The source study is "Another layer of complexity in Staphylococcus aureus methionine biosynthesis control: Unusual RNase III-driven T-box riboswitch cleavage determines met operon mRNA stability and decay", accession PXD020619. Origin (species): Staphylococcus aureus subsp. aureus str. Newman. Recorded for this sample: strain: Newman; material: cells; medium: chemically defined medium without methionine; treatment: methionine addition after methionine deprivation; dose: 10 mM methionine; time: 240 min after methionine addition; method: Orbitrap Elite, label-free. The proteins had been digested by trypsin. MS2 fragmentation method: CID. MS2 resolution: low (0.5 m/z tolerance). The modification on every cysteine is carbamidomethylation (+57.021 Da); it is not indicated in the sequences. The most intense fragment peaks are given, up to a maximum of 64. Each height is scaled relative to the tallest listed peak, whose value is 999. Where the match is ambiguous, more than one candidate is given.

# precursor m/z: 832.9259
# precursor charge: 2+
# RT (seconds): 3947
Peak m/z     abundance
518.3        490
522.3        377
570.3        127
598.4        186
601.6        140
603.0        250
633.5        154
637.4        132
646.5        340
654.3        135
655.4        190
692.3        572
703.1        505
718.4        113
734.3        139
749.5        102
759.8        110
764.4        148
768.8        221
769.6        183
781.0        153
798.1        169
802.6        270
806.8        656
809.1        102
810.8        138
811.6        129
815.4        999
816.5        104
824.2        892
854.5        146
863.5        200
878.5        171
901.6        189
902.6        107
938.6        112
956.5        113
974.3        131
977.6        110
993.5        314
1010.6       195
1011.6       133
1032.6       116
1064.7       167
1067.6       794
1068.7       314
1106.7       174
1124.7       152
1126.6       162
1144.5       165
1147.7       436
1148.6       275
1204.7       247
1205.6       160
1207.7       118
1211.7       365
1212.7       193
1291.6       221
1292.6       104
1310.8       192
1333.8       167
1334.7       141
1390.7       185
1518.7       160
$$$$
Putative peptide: FLLSHGFVMDGEGKK
Chance of being right: 99%
Not ruled out: nothing close
Monoisotopic mass: 1663.8392 Da; Precursor mass error: -1.2 ppm; Share of listed intensity explained: 49%; Bond coverage: 11 of 14; Protein: Isoleucine--tRNA ligase (ileS, A6QG93); Location: 581-595; Observed mass: 1663.837 Da; Order not shown by the fragments: F1-L2, S4-H5, G11-E12
Peak identities:
- 518.3: y5
- 598.4: b5
- 603.0: y11^2 or b11^2
- 633.5: y6
- 646.5: y12^2
- 655.4: b6
- 703.1: y13^2
- 764.4: y7
- 802.6: b7
- 824.2: precursor-18^2
- 863.5: y8
- 901.6: b8
- 902.6: b8 13C
- 1010.6: y9
- 1011.6: y9 13C
- 1032.6: b9
- 1067.6: y10
- 1068.7: y10 13C
- 1147.7: b10
- 1148.6: b10 13C
- 1204.7: y11 or b11
- 1291.6: y12
- 1292.6: y12 13C
- 1333.8: b12
- 1334.7: b12 13C
- 1390.7: b13
- 1518.7: b14